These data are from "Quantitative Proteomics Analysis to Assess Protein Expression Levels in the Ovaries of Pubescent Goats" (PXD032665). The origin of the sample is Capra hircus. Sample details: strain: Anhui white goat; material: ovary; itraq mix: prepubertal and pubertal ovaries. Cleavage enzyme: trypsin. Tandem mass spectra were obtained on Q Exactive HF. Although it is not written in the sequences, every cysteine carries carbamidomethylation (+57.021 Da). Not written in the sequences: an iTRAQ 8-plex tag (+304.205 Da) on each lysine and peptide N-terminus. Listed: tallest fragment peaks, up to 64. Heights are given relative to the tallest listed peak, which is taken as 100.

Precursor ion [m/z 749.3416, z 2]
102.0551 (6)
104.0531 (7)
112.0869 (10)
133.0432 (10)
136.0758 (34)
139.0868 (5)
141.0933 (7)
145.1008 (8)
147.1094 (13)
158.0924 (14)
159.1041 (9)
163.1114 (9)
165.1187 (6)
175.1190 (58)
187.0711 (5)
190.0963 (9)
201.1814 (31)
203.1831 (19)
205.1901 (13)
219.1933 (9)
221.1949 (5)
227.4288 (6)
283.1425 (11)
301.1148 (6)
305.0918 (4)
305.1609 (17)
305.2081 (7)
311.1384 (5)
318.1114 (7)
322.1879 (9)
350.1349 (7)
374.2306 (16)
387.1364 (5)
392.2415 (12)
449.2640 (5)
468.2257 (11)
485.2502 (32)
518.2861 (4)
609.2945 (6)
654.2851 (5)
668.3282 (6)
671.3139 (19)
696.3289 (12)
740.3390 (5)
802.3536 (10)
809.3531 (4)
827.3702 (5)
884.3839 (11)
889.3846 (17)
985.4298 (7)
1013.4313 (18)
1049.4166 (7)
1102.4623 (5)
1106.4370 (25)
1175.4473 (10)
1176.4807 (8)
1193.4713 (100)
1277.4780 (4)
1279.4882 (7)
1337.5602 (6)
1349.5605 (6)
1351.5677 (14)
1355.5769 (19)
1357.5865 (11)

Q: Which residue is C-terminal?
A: R = arginine.

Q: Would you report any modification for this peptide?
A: The answer is no.

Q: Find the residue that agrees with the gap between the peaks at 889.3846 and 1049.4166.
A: A residue mass of 160.0306, that of cysteine (C) with carbamidomethylation, matches the observed gap of 160.0320.

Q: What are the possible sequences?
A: SGCSMGEYFR (very high)

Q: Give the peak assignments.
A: y1 (175.1190), y2 (322.1879), y3 (485.2502), y5 (671.3139), y6 (802.3536), y7 (889.3846), y8 (1049.4166), y9 (1106.4370), b1 (392.2415), b2 (449.2640), b3 (609.2945), b4 (696.3289), b5 (827.3702), b6 (884.3839), b7 (1013.4313), b8 (1176.4807), y1-17 (158.0924), y2-17 (305.1609), y3-17 (468.2257), y5-17 (654.2851), b5-18 (809.3531), a4 (668.3282), a7 (985.4298), p-18^2 (740.3390), int GE (187.0711), int YF-28 (283.1425), int GCS (305.0918), int YF (311.1384), int MGE (318.1114), int GEY (350.1349), imm. E (102.0551), imm. M (104.0531), imm. R-17 (112.0869), imm. C(cam) (133.0432), imm. Y (136.0758)

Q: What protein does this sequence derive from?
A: ATP synthase subunit alpha (ATP5F1A, A0A452EN82), residues 292 to 301; number of other genes with the same peptide: 3.

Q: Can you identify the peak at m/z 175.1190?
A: That peak, m/z 175.1190, is y1: the last residue (R), charge 1+.